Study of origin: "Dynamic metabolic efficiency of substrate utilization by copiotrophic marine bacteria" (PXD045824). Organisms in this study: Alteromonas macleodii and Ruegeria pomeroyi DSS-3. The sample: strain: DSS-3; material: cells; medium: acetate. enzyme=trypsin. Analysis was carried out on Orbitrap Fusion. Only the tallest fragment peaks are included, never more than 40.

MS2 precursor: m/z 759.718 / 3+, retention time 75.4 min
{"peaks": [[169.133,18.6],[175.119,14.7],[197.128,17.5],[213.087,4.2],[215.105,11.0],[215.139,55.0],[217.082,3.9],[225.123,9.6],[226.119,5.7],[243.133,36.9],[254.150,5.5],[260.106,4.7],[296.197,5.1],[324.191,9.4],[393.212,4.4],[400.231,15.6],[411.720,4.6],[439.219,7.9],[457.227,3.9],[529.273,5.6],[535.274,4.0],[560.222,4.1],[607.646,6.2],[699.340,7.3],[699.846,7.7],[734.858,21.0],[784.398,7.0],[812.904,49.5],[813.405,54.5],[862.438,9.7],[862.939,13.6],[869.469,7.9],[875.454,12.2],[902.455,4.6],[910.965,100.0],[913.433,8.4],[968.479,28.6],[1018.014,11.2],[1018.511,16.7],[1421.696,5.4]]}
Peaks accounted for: 169.133 -> int. PV-CO; 175.119 -> y1; 197.128 -> int. PV; 213.087 -> int. DP; 215.139 -> a2; 225.123 -> b2-H2O; 226.119 -> int. PQ; 243.133 -> b2; 254.150 -> int. PVG; 324.191 -> b3-H2O; 400.231 -> y3; 439.219 -> b4-H2O; 457.227 -> b4; 529.273 -> y4; 535.274 -> y9²⁺; 699.340 -> y12²⁺; 699.846 -> y12²⁺+i; 734.858 -> y13²⁺; 784.398 -> y14²⁺; 812.904 -> y15²⁺; 813.405 -> y15²⁺+i; 862.438 -> y16²⁺; 862.939 -> y16²⁺+i; 902.455 -> y17-NH3²⁺; 910.965 -> y17²⁺; 913.433 -> y8; 968.479 -> y18²⁺; 1018.014 -> y19²⁺; 1018.511 -> y19²⁺+i
Sequence: ELVDPVGVAAQERPGTEEPQR
Confidence: 0.99
PTMs: none | Theoretical neutral mass: 2276.1397 Da | Matched intensity: 89% | Protein match: Efflux ABC transporter, transmembrane ATP-binding protein (SPO3030, Q5LP22) | Protein's organism: Ruegeria pomeroyi | Precursor neutral mass: 2276.132 Da